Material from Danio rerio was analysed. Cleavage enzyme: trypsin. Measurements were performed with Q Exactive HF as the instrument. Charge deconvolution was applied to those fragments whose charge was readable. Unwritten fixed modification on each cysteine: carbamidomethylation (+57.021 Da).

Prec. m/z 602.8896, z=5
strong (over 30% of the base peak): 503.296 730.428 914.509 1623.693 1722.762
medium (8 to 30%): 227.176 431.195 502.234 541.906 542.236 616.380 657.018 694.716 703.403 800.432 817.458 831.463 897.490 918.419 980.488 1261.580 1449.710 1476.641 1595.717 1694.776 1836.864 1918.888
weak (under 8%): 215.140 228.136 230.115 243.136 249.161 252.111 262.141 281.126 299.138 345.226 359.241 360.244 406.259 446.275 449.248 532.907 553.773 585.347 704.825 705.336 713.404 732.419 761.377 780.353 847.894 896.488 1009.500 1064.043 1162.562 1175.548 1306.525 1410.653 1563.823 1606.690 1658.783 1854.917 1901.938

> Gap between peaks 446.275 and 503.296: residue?
Gap 57.021: glycine (G), residue mass 57.021.

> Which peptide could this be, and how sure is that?
HNHGFM[+15.9949]WNEHLGFVLTCPSNLGTGLR [near certain]

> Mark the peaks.
215.140 is LT internal, 228.136 is NL internal, 252.111 is b2+, 281.126 is PSN-H2O internal, 299.138 is PSN internal, 345.226 is y3+, 446.275 is y4+, 449.248 is y9-NH3++, 503.296 is y5+, 541.906 is b13+++, 542.236 is b13+++ isotope, 616.380 is y6+, 713.404 is y7-NH3+, 730.428 is y7+, 800.432 is y8-NH3+, 817.458 is y8+, 897.490 is y9-NH3+, 914.509 is y9+, 1306.525 is b10+, 1476.641 is b12+, 1623.693 is b13+, 1694.776 is a14+, 1722.762 is b14+, 1918.888 is b16-H2O+

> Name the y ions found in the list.
y3, y4, y5, y6, y7, y8 and y9.

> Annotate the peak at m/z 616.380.
The ion y6+ accounts for m/z 616.380: the last 6 residues (LGTGLR), charge 1+.

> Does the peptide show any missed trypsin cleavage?
Zero missed sites.